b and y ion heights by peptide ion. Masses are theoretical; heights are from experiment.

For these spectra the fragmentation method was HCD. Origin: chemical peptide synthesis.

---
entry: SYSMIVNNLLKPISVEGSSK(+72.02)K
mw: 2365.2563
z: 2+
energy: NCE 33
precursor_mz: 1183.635
moz: [147.1128, 251.1026, 338.1347, 347.2289, 434.2609, 469.1751, 578.3144, 582.2592, 681.3276, 707.3570, 795.3705, 806.4254, 843.4753, 893.4575, 909.4135, 1022.4976, 1103.5942, 1231.6892, 1344.7733, 1685.9432, 1785.0116]
y: [5, 20, 36, 14, 9, 24, 22, 16, 4, 18, 6, 6, 7, 16, 6, 6, 100, 29, 16, 12, 6]
ann: ["y1", "b2", "b3", "y2", "y3", "b4", "y5", "b5", "b6", "y6", "b7", "y7", "y15(2+)", "y8", "b8", "b9", "y10", "y11", "y12", "y15", "y16"]

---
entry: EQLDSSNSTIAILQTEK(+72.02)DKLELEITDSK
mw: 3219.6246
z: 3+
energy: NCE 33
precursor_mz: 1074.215
moz: [147.1128, 234.1448, 258.1085, 349.1718, 371.1925, 450.2195, 563.3035, 692.3461, 805.4302, 934.4728, 981.5175, 1047.5569, 1073.5781, 1075.4902, 1130.1201, 1175.6519, 1180.6439, 1290.6787, 1490.7948, 1720.8851, 1962.0277]
y: [21, 52, 100, 13, 12, 56, 36, 19, 20, 21, 26, 24, 37, 19, 19, 21, 14, 23, 14, 24, 19]
ann: ["y1", "y2", "b2", "y3", "b3", "y4", "y5", "y6", "y7", "y8", "y16(2+)", "y9", "y18(2+)", "b10", "y19(2+)", "y10", "y20(2+)", "y11", "y12", "y14", "y16"]

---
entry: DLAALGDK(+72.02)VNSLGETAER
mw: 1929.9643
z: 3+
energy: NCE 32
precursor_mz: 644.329
moz: [175.1190, 229.1183, 238.6268, 300.1554, 303.1481, 304.1616, 371.1925, 476.2463, 484.2766, 541.2980, 605.2889, 656.3250, 662.3104, 775.3945, 780.8969, 816.4154, 862.4265, 955.5095, 976.4694, 1075.5378, 1156.5845, 1390.6809, 1447.7023]
y: [27, 77, 3, 71, 1, 10, 34, 33, 13, 9, 14, 11, 100, 18, 4, 2, 18, 2, 43, 16, 1, 1, 3]
ann: ["y1", "b2", "y4(2+)", "b3", "y5(2+)", "y2", "b4", "y4", "b5", "b6", "y5", "b7", "y6", "y7", "y14(2+)", "y15(2+)", "y8", "b9", "y9", "y10", "b11", "y12", "y13"]

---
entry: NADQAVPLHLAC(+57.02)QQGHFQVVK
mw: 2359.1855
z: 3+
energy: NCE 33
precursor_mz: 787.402
moz: [147.1128, 173.1284, 186.0873, 246.1812, 301.1143, 345.2496, 429.1729, 473.3082, 500.2100, 620.3766, 709.8459, 757.4355, 776.3961, 809.4152, 814.4570, 832.9381, 881.4645, 930.9987, 942.5156, 966.5173, 1088.0601, 1230.6049, 1301.6420, 1414.7260, 1418.6846, 1761.9218]
y: [44, 34, 87, 17, 32, 13, 22, 10, 50, 17, 19, 11, 41, 18, 24, 15, 100, 19, 11, 15, 9, 23, 48, 29, 16, 15]
ann: ["y1", "y3(2+)", "b2", "y2", "b3", "y3", "b4", "y4", "b5", "y5", "b13(2+)", "y6", "y13(2+)", "b8", "y7", "y14(2+)", "y15(2+)", "y16(2+)", "y8", "y17(2+)", "y19(2+)", "y10", "y11", "y12", "b13", "y15"]